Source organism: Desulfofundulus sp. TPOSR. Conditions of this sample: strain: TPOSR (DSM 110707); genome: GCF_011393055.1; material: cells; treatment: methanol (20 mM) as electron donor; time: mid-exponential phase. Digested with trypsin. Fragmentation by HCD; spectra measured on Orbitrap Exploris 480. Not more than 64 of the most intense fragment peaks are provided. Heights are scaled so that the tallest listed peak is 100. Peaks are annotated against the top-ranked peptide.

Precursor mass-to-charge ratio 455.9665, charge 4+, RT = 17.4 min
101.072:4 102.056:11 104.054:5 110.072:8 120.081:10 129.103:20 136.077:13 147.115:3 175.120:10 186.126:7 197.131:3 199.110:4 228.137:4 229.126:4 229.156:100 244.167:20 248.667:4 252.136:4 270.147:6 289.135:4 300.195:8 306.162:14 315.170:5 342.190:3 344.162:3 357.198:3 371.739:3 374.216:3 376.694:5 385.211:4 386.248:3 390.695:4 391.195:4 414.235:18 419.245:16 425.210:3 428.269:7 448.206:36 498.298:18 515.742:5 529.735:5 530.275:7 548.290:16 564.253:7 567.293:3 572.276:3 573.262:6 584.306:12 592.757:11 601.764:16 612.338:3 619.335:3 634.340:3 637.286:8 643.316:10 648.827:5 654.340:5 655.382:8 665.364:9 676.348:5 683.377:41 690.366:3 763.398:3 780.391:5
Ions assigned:
- 175.120: y1 +R
- 306.162: y2 +M
- 419.245: y3 +I
- 548.290: y4 +E
- 619.335: y5 +A
- 676.348: y6 +G
- 425.210: b3 +RMH
- 572.276: b4 +F
- 643.316: b5 +A
- 390.695: b6(2+) +H
- 448.206: b7(2+) +D
- 529.735: b8(2+) +Y
- 573.262: b9(2+) +S
- 601.764: b10(2+) +G
- 637.286: b11(2+) +A
- 289.135: y2-NH3
- 530.275: y4-H2O
- 564.253: b9-H2O(2+)
- 592.757: b10-H2O(2+)
- 102.056: imm E
- 104.054: imm M
- 110.072: imm H
- 120.081: imm F
- 136.077: imm Y
Plausible peptides:
1. RMHFAHDYSGAEIMR - 99%
Formula: C78H117N25O22S2; Calculated monoisotopic mass: 1819.8246 Da; Share of listed intensity explained: 38%; Cleavages seen: 12 of 14; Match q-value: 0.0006; Observed mass: 1819.837 Da; Order taken from the database: R1-H3